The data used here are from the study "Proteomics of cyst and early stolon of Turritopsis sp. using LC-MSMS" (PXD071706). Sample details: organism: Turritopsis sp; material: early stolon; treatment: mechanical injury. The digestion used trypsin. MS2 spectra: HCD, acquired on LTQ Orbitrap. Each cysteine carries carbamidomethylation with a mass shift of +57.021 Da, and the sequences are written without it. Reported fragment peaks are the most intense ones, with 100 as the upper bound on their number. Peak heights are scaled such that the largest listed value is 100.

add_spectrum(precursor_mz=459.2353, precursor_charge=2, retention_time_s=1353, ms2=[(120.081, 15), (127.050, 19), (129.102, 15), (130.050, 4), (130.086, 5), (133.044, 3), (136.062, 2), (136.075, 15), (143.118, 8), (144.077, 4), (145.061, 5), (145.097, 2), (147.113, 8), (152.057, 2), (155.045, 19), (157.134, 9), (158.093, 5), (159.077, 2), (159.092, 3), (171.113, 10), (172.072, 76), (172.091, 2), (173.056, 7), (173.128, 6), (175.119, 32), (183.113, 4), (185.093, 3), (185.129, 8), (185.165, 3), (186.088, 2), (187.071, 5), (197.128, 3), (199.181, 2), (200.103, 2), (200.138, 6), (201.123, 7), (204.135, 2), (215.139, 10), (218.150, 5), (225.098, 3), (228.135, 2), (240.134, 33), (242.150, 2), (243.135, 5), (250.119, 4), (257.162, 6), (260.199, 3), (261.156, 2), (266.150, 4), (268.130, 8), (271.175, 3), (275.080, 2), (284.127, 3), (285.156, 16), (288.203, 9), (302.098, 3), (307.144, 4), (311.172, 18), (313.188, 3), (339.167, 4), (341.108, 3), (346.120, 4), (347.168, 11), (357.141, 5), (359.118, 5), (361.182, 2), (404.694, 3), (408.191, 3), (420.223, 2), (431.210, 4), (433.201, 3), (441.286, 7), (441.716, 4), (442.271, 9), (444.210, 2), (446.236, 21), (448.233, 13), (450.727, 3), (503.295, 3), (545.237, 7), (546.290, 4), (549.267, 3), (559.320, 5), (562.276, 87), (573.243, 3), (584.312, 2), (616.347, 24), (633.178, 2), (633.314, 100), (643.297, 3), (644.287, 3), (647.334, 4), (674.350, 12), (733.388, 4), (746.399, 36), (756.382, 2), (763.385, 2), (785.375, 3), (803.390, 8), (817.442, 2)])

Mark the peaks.
175.119 -> y(1) +R; 288.203 -> y(2) +L; 448.233 -> y(3) +C; 562.276 -> y(4) +N; 633.314 -> y(5) +A; 746.399 -> y(6) +L; 172.072 -> b(2) +GN; 285.156 -> b(3) +L; 158.093 -> y(1)-NH3; 271.175 -> y(2)-NH3; 431.210 -> y(3)-NH3; 155.045 -> b(2)-NH3; 268.130 -> b(3)-NH3; 339.167 -> b(4)-NH3; 144.077 -> a(2); 257.162 -> a(3); 157.134 -> int(LA-CO); 185.129 -> int(LA); 186.088 -> int(AN); 200.138 -> int(NL-CO); 228.135 -> int(NL); 275.080 -> int(NC); 346.120 -> int(ANC); 133.044 -> Imm-C(cam)

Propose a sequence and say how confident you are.
GNLANCLR [confident, 99%]

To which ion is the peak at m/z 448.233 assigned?
Peak at m/z 448.233, assigned y(3): the last 3 residues (CLR), charge 1+.

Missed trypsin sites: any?
No.